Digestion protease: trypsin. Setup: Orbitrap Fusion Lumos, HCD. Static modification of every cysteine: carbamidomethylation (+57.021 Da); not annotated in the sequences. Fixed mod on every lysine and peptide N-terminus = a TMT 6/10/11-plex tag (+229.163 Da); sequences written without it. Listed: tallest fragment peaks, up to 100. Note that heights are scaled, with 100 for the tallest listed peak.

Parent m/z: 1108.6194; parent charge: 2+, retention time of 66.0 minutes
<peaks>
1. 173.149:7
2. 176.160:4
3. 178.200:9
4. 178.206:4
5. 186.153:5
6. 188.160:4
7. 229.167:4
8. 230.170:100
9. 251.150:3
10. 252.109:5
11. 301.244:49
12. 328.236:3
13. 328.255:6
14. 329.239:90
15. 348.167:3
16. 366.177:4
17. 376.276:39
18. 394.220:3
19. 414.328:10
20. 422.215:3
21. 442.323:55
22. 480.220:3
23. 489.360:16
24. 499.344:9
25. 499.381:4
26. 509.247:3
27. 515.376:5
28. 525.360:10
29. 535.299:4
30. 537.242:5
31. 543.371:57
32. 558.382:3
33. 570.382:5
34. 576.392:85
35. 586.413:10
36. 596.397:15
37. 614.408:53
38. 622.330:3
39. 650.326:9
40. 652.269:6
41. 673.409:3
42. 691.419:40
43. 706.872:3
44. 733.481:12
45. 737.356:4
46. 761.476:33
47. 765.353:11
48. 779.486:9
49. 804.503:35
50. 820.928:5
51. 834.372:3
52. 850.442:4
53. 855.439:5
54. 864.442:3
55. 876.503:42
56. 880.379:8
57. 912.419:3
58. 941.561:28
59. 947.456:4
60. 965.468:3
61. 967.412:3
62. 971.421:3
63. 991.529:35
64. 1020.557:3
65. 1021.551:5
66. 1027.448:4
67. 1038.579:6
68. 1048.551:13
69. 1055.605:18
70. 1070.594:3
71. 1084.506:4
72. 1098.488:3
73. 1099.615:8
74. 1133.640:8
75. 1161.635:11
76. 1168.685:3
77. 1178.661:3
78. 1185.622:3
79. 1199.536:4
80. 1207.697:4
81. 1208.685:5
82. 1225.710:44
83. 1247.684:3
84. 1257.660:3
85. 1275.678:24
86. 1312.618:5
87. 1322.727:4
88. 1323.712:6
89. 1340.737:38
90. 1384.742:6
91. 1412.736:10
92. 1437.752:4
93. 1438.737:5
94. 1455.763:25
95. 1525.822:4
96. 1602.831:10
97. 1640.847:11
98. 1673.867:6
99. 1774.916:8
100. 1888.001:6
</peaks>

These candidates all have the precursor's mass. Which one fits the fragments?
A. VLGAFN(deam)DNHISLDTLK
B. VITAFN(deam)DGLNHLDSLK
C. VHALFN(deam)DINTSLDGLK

B. Counting the matched b and y ions gives 10 for A, 31 for B and 5 for C.

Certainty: high
Fragment assignments: {"230.170": "tag ion", "251.150": "HL internal", "252.109": "NH internal", "301.244": "a(1)", "329.239": "b(1)", "366.177": "HLD internal", "376.276": "y(1)", "414.328": "a(2)", "422.215": "GLNH internal", "442.323": "b(2)", "480.220": "NHLD internal", "489.360": "y(2)", "515.376": "a(3)", "525.360": "b(3)-H2O", "543.371": "b(3)", "558.382": "y(3)-H2O", "576.392": "y(3)", "586.413": "a(4)", "596.397": "b(4)-H2O", "614.408": "b(4)", "673.409": "y(4)-H2O", "691.419": "y(4)", "706.872": "b(11)²⁺", "733.481": "a(5)", "761.476": "b(5)", "804.503": "y(5)", "820.928": "b(13)²⁺", "855.439": "b(14)-H2O²⁺", "864.442": "b(14)²⁺", "876.503": "b(6)", "941.561": "y(6)", "991.529": "b(7)", "1020.557": "a(8)", "1038.579": "y(7)-NH3", "1048.551": "b(8)", "1055.605": "y(7)", "1099.615": "parent-H2O²⁺", "1133.640": "a(9)", "1161.635": "b(9)", "1168.685": "y(8)", "1207.697": "y(9)-H2O", "1208.685": "y(9)-NH3", "1225.710": "y(9)", "1247.684": "a(10)", "1257.660": "b(10)-H2O", "1275.678": "b(10)", "1322.727": "y(10)-H2O", "1323.712": "y(10)-NH3", "1340.737": "y(10)", "1384.742": "a(11)", "1412.736": "b(11)", "1437.752": "y(11)-H2O", "1438.737": "y(11)-NH3", "1455.763": "y(11)", "1525.822": "b(12)", "1602.831": "y(12)", "1640.847": "b(13)", "1673.867": "y(13)", "1774.916": "y(14)", "1888.001": "y(15)"}